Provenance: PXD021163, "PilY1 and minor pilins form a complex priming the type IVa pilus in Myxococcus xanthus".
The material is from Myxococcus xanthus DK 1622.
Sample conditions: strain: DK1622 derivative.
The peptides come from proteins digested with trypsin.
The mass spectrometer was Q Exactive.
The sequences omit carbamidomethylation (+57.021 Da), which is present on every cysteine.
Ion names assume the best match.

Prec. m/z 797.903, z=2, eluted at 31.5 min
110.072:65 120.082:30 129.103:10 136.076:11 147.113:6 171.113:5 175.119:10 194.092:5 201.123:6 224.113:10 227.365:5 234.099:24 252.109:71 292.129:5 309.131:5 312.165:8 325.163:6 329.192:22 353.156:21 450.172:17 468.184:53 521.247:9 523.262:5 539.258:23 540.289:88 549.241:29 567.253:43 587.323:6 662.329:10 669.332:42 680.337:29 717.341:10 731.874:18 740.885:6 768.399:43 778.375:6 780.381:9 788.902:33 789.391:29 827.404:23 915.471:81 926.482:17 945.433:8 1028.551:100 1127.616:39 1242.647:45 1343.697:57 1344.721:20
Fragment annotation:
* 1028.551 = y9
* 540.289 = y5
* 915.471 = y8
* 252.109 = b3
* 110.072 = imm H
* 1343.697 = y12
* 468.184 = b5
* 1242.647 = y11
* 567.253 = b6
* 768.399 = y7
* 669.332 = y6
* 1127.616 = y10
* 788.902 = prec-H2O++
* 120.082 = imm F
* 549.241 = b6-H2O
* 789.391 = prec-NH3++
* 680.337 = b7
* 234.099 = b3-H2O
* 539.258 = a6
* 827.404 = b8
* 329.192 = y3
* 353.156 = b4
* 731.874 = y13-H2O++
* 450.172 = b5-H2O
* 926.482 = b9
* 175.119 = y1
* 224.113 = a3
* 662.329 = b7-H2O
* 312.165 = y3-NH3
* 740.885 = y13++
* 325.163 = a4
* 523.262 = y5-NH3
Putative peptide: GGHTDVLFVEPNPGR [near certain]
PTMs: none
Elemental formula: C70H107N21O22
Calculated mass: 1593.7900 Da
Matched intensity: 90%
Bonds covered: 11 of 14
Organism: Myxococcus xanthus
Observed mass: 1593.791 Da